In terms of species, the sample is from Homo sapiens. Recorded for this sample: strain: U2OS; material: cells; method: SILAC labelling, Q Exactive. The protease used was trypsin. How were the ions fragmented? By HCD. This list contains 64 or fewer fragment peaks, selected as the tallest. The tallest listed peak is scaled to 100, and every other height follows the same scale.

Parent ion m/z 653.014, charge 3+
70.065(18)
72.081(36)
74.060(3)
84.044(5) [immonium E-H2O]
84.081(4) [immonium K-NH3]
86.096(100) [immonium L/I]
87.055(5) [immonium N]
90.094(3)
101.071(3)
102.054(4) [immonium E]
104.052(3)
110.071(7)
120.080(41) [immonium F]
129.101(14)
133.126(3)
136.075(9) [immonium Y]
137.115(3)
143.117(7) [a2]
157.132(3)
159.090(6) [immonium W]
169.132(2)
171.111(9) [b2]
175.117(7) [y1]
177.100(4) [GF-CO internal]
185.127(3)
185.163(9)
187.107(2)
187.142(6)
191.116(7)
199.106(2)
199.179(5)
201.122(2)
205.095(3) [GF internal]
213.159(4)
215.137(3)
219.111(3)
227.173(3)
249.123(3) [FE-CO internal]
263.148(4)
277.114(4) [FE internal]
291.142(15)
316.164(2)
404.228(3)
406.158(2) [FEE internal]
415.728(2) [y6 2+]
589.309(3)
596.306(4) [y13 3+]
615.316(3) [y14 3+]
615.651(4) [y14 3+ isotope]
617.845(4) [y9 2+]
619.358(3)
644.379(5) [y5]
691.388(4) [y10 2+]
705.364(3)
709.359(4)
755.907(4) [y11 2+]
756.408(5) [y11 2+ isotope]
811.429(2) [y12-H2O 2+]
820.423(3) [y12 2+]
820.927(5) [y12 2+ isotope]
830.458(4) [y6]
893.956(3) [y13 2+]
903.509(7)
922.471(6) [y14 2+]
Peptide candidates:
1) LGFEEFKYLWNNIKR - very high
Modifications: none | Elemental formula: C94H137N23O23 | Monoisotopic mass: 1956.0258 Da | Backbone bonds with an ion: 9 of 14 | Neutral mass: 1956.020 Da | Order not shown by the fragments: K7-L9, N11-K14